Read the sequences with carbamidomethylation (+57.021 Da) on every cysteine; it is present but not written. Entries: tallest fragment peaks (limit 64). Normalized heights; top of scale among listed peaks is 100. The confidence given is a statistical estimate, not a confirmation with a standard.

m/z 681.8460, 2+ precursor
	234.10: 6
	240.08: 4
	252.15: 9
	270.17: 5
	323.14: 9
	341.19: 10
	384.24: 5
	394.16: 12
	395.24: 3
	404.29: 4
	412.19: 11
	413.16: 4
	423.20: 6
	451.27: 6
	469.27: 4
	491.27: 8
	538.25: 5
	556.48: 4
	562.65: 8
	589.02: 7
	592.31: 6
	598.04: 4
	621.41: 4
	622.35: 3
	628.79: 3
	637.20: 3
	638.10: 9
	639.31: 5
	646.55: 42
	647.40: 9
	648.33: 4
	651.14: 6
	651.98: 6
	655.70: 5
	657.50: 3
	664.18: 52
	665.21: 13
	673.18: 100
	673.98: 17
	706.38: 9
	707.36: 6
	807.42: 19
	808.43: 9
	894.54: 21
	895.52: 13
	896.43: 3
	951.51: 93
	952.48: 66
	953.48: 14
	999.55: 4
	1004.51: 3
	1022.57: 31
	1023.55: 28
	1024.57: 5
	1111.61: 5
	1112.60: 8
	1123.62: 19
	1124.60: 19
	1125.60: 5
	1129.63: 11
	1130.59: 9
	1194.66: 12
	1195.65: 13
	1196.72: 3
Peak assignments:
| m/z | ion |
|---|---|
| 234.10 | y2 +SK |
| 404.29 | y4 +GI |
| 491.27 | y5 +S |
| 592.31 | y6 +T |
| 706.38 | y7 +N |
| 807.42 | y8 +T |
| 894.54 | y9 +S |
| 951.51 | y10 +G |
| 1022.57 | y11 +A |
| 1123.62 | y12 +T |
| 1194.66 | y13 +A |
| 598.04 | y13^2 |
| 646.55 | y14^2 +P |
| 240.08 | b3 +APA |
| 341.19 | b4 +T |
| 412.19 | b5 +A |
| 469.27 | b6 +G |
| 657.50 | b8 +ST |
| 1129.63 | b13 |
| 1004.51 | y11-H2O |
| 323.14 | b4-H2O |
| 394.16 | b5-H2O |
| 451.27 | b6-H2O |
| 538.25 | b7-H2O |
| 999.55 | b12-NH3 |
| 1111.61 | b13-H2O |
| 1112.60 | b13-NH3 |
| 384.24 | a5 |
| 673.18 | precursor-H2O^2 |
| 395.24 | b5-H2O 13C |
| 413.16 | b5 13C |
| 808.43 | y8 13C |
| 895.52 | y9 13C |
| 952.48 | y10 13C |
| 1130.59 | b13 13C |
Best match: APATAGSTNTSGISK, 0.99
Modifications: none; Molecular formula: C55H95N17O23; Monoisotopic mass: 1361.6787 Da; Source protein: Nickel/cobalt homeostasis protein RcnB (rcnB, P64534); Position in protein: 22-36; Species: Escherichia coli; Neutral mass: 1361.677 Da

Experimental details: The sample originates from Escherichia coli. The sample: method: C18 nanoLC, Orbitrap Fusion Lumos, positive mode, DDA CID. Enzyme used for proteolysis: trypsin. Tandem mass spectra were obtained by CID. Fragments were measured at unit resolution, so match them within 0.5 m/z.